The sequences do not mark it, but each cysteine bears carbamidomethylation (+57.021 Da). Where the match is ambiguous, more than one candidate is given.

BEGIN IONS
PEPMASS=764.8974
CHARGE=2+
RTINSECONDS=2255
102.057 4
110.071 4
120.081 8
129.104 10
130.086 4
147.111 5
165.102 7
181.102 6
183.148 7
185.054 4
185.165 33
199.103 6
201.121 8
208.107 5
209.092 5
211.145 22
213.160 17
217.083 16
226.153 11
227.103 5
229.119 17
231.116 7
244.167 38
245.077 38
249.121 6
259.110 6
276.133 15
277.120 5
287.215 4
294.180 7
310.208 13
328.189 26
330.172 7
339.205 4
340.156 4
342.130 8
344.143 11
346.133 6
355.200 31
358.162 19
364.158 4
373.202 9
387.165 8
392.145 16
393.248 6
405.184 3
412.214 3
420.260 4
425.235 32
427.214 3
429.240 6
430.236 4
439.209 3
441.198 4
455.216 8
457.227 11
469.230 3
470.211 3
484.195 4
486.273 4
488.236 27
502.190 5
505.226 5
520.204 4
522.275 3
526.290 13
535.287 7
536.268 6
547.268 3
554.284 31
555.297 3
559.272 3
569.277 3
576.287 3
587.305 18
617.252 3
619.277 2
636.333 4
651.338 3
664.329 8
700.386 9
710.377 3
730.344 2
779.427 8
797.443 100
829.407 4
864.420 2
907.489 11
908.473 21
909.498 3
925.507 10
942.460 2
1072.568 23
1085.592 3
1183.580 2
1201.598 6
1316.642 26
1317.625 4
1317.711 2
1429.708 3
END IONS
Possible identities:
* VLDEFQPLVDEPK (99%)
PTMs: none
Elemental formula: C70H109N15O23
Precursor mass error: -1.2 ppm
Bond coverage: 12 of 12
Taxon: Oryctolagus cuniculus
Measured neutral mass: 1527.780 Da
Order taken from the database: none
Fragment matches:
147.111 y1
244.167 y2
373.202 y3
488.236 y4
587.305 y5
700.386 y6
797.443 y7
925.507 y8
1072.568 y9
1201.598 y10
1316.642 y11
1429.708 y12
213.160 b2
328.189 b3
457.227 b4
829.407 b7
129.104 y1-H2O
130.086 y1-NH3
226.153 y2-H2O
355.200 y3-H2O
779.427 y7-H2O
907.489 y8-H2O
908.473 y8-NH3
1183.580 y10-H2O
185.165 a2
183.148 internal-PL-CO
209.092 internal-EP-H2O
211.145 internal-PL
217.083 internal-DE-CO
227.103 internal-EP
229.119 internal-LD
245.077 internal-DE
259.110 internal-EF-H2O
276.133 internal-FQ
277.120 internal-EF
339.205 internal-QPL
342.130 internal-DEP
344.143 internal-VDE
358.162 internal-LDE
392.145 internal-DEF
441.198 internal-VDEP
486.273 internal-FQPL
505.226 internal-LDEF
520.204 internal-DEFQ
554.284 internal-PLVDE
651.338 internal-PLVDEP
102.057 imm E
120.081 imm F

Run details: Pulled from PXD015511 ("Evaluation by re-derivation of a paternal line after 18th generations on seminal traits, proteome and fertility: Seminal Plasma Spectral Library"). The sample was prepared from Oryctolagus cuniculus. The sample: strain: paternal line R; material: seminal plasma; extract: 1D SDS-PAGE gel slices, in-gel trypsin digest. Proteins were subjected to digestion with trypsin. Instrument = TripleTOF 5600.